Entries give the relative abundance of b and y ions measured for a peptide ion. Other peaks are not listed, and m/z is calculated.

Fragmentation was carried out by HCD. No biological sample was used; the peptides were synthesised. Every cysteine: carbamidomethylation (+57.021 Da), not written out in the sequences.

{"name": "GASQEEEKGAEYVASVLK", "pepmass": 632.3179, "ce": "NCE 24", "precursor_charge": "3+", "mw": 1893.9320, "mz": [129.066,147.113,216.098,260.197,308.705,344.156,359.265,390.237,430.193,446.297,454.758,458.704,473.199,494.223,517.334,558.744,582.835,602.242,616.403,640.276,647.356,689.810,711.877,725.328,731.284,768.844,776.399,779.466,840.428,859.379,883.944,908.509,916.401,979.546,987.438,1036.567,1116.480,1279.544], "intensity": [22,9,31,7,4,6,3,12,2,13,3,3,6,9,50,20,9,3,43,12,15,5,35,2,3,1,100,40,23,3,63,18,5,2,9,6,13,4], "annotation": ["b2","y1","b3","y2","y6 2+","b4","y3","y7 2+","b8 2+","y4","y8 2+","b9 2+","b5","b10 2+","y5","b11 2+","y11 2+","b6","y6","b12 2+","y12 2+","b13 2+","y13 2+","b14 2+","b7","b15 2+","y14 2+","y7","y15 2+","b8","y16 2+","y8","b9","y9","b10","y10","b11","b12"]}

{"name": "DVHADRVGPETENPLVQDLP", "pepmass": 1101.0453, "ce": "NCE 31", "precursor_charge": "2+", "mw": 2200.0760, "mz": [116.071,352.162,423.199,472.240,653.805,694.327,710.826,759.353,793.395,815.895,850.417,865.429,929.458,986.972,1043.514,1076.512,1306.602,1420.645], "intensity": [6,15,5,7,8,7,100,48,24,69,14,42,18,59,16,6,6,12], "annotation": ["y1","b3","b4","y4","b12 2+","b6","b13 2+","b14 2+","b7","b15 2+","b8","b16 2+","b17 2+","b18 2+","b19 2+","b10","b12","b13"]}

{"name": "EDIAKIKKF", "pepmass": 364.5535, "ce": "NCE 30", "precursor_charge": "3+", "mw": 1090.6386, "mz": [166.086,245.077,268.184,294.181,332.231,367.750,422.276,424.292,463.787,481.805,535.360,663.455,734.492], "intensity": [43,7,4,42,23,100,22,23,18,13,32,16,17], "annotation": ["y1","b2","y4 2+","y2","y5 2+","y6 2+","y3","y7 2+","b8 2+","y8 2+","y4","y5","y6"]}

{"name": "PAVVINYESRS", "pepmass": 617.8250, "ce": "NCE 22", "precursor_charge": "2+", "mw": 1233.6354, "mz": [169.097,262.151,268.166,349.183,367.234,478.226,480.318,533.780,565.304,569.299,594.361,641.289,755.332,757.424,868.416,886.467,967.484,1066.553,1137.590], "intensity": [77,4,100,17,81,17,37,6,52,2,10,21,61,3,67,4,50,32,9], "annotation": ["b2","y2","b3","y3","b4","y4","b5","y9 2+","b10 2+","y10 2+","b6","y5","y6","b7","y7","b8","y8","y9","y10"]}

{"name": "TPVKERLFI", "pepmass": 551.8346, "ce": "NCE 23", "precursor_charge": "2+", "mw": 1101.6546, "mz": [132.102,199.108,279.170,298.176,356.211,403.250,412.753,426.271,452.784,486.287,501.311,548.355,555.314,677.398,805.493,824.499,904.561,1001.614], "intensity": [35,21,8,27,3,5,4,12,46,74,100,10,7,38,54,7,41,5], "annotation": ["y1","b2","y2","b3","b6 2+","y6 2+","b7 2+","b4","y7 2+","b8 2+","y8 2+","y4","b5","y5","y6","b7","y7","y8"]}

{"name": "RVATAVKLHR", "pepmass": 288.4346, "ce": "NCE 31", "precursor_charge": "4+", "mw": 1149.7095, "mz": [156.593,175.119,256.177,277.182,299.687,312.178,326.716,327.214,362.235,412.759,425.262,428.262,499.299,553.357,652.425,723.462], "intensity": [3,81,93,29,10,51,19,63,15,5,100,10,2,75,17,4], "annotation": ["y2 2+","y1","b2","y4 2+","b6 2+","y2","y5 2+","b3","y6 2+","y7 2+","y3","b4","b5","y4","y5","y6"]}

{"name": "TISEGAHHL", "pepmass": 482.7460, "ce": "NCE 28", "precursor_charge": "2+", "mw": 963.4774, "mz": [215.139,269.161,302.171,375.680,406.220,417.199,432.222,534.278,663.321,750.353,863.437], "intensity": [23,6,3,9,4,1,3,12,6,100,2], "annotation": ["b2","y2","b3","y7 2+","y3","b8 2+","y8 2+","y5","y6","y7","y8"]}